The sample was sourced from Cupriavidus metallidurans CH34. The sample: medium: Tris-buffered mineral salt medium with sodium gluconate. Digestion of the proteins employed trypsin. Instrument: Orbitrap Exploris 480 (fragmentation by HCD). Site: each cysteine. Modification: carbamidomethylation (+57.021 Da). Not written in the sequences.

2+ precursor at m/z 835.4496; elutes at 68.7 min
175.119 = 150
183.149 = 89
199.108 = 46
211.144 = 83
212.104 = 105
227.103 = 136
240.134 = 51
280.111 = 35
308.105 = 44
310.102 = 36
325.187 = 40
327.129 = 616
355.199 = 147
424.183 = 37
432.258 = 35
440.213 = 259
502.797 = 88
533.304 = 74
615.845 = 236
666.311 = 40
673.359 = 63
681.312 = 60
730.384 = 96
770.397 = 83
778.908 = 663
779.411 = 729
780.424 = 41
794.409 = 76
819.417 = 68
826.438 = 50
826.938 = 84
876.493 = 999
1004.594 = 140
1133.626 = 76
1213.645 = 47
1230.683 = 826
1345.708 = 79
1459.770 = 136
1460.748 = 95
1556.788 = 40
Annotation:
  175.119 y1
  432.258 y4
  533.304 y5
  876.493 y8
  1004.594 y9
  502.797 y9^2
  1133.626 y10
  1230.683 y11
  615.845 y11^2
  1345.708 y12
  673.359 y12^2
  730.384 y13^2
  778.908 y14^2
  211.144 b2
  325.187 b3
  440.213 b4
  666.311 b6
  794.409 b7
  1213.645 y11-NH3
  770.397 y14-NH3^2
  183.149 a2
  826.438 precursor-H2O^2
  826.938 precursor-NH3^2
  199.108 int(PE-CO)
  212.104 int(PN)
  227.103 int(PE)
  327.129 int(PND)
  355.199 int(PEK)
  424.183 int(PNDP)
  779.411 y14^2 isotope
Peptide call: IPNDPEKPFVTSGIR
How sure: 0.99
Precursor error: +0.7 ppm
Explained intensity: 91%
Backbone bonds with an ion: 10 of 14
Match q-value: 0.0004
Protein's organism: Cupriavidus metallidurans
Termini: one end was not made by the enzyme